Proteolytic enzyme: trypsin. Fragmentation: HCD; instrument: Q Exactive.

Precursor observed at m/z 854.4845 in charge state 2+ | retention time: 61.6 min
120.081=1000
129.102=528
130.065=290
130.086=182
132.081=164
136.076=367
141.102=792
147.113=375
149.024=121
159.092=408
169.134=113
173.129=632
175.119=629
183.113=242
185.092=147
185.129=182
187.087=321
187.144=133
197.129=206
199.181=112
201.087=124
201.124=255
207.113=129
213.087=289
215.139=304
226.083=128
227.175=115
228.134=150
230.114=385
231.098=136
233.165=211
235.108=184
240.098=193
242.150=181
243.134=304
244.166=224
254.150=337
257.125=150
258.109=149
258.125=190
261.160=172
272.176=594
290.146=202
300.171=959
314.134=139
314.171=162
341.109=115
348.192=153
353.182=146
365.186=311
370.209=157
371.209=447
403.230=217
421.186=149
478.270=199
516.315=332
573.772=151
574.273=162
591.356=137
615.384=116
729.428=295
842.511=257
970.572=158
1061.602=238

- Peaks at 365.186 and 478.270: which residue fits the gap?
  The residue mass of leucine or isoleucine (L/I) is 113.084, which matches the gap of 113.084.

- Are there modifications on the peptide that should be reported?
  No modifications to list.

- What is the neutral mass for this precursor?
  1706.954 Da, which is the difference m/z − 1.00728 multiplied by 2.

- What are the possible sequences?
  LWAYLTIQQLLSMK
ID confidence: 99%
Lower-ranked matches: none

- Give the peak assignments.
  - 300.171: b2
- 272.176: a2
- 129.102: y1-H2O
- 371.209: b3
- 159.092: immonium W
- 147.113: y1
- 136.076: immonium Y
- 365.186: y3
- 1061.602: y9
- 478.270: y4
- 130.086: y1-NH3
- 370.209: internal-IQQ
- 348.192: internal-AYL
- 421.186: internal-WAY
- 591.356: y5